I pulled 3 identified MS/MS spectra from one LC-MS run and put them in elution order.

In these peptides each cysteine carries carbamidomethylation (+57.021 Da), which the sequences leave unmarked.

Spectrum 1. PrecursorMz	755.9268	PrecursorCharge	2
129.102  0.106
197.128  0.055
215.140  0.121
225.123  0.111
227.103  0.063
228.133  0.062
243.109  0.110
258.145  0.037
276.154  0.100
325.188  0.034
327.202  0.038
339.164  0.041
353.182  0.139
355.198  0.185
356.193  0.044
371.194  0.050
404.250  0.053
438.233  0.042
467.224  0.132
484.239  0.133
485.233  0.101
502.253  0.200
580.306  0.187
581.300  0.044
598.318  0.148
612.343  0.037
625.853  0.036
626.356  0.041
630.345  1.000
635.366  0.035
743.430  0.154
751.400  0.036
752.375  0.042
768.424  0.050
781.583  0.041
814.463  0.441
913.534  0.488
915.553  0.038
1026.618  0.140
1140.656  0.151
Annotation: 276.15 (y(2)), 404.25 (y(3)), 630.35 (y(5)), 743.43 (y(6)), 814.46 (y(7)), 913.53 (y(8)), 1026.62 (y(9)), 1140.66 (y(10)), 371.19 (b(3)), 485.23 (b(4)), 598.32 (b(5)), 768.42 (b(7)), 129.10 (y(1)-H2O), 258.15 (y(2)-H2O), 625.85 (y(11)-H2O^2+), 626.36 (y(11)-NH3^2+), 225.12 (b(2)-H2O), 353.18 (b(3)-H2O), 467.22 (b(4)-H2O), 580.31 (b(5)-H2O), 751.40 (b(7)-NH3), 215.14 (a(2)), 227.10 (internal PE), 228.13 (internal NL), 243.11 (internal QN), 327.20 (internal NLV), 355.20 (internal PEK), 356.19 (internal LQN), 484.24 (internal PEKE)
Proposed peptides: {"ELQNLVAIPEKEK": 0.99}

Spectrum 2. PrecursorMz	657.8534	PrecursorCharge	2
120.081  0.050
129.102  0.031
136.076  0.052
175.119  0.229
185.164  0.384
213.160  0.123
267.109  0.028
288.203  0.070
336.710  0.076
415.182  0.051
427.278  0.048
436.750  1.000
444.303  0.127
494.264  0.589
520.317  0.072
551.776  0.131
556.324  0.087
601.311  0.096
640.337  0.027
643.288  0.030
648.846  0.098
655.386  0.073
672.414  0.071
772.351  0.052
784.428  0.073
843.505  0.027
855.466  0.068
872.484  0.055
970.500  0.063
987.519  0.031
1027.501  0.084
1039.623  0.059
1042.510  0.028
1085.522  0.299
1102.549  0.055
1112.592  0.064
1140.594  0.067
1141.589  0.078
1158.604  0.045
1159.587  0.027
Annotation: 175.12 (y(1)), 288.20 (y(2)), 444.30 (y(3)), 672.41 (y(5)), 336.71 (y(5)^2+), 872.48 (y(7)), 436.75 (y(7)^2+), 987.52 (y(8)), 494.26 (y(8)^2+), 1102.55 (y(9)), 551.78 (y(9)^2+), 601.31 (y(10)^2+), 213.16 (b(2)), 643.29 (b(6)), 1027.50 (b(9)), 1140.59 (b(10)), 427.28 (y(3)-NH3), 556.32 (y(4)-NH3), 655.39 (y(5)-NH3), 784.43 (y(6)-NH3), 855.47 (y(7)-NH3), 970.50 (y(8)-NH3), 1085.52 (y(9)-NH3), 185.16 (a(2)), 1112.59 (a(10)), 648.85 (precursor-H2O^2+), 415.18 (internal DAEV), 1141.59 (b(10) M+1)
Proposed peptides: {"LVDDAEVERLR": 0.99}

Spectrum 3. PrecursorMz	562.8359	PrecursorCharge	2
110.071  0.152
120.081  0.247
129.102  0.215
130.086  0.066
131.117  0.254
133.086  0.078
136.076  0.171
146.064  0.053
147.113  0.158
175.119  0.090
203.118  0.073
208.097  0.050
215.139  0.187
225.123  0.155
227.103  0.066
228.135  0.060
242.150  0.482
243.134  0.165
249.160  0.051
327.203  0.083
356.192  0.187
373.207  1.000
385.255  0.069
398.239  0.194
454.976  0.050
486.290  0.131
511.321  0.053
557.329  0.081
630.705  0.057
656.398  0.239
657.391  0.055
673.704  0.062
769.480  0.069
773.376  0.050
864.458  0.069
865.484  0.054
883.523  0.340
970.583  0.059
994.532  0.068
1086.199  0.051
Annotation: 147.11 (y(1)), 373.21 (y(3)), 486.29 (y(4)), 557.33 (y(5)), 656.40 (y(6)), 769.48 (y(7)), 883.52 (y(8)), 242.15 (b(2)), 356.19 (b(3)), 129.10 (y(1)-H2O), 130.09 (y(1)-NH3), 225.12 (b(2)-NH3), 227.10 (internal PE), 228.14 (internal NL), 327.20 (internal NLV), 398.24 (internal NLVA)
Proposed peptides: {"LQNLVAIPEK": 0.99}

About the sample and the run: The sample was sourced from Homo sapiens. Fragmentation technique: HCD.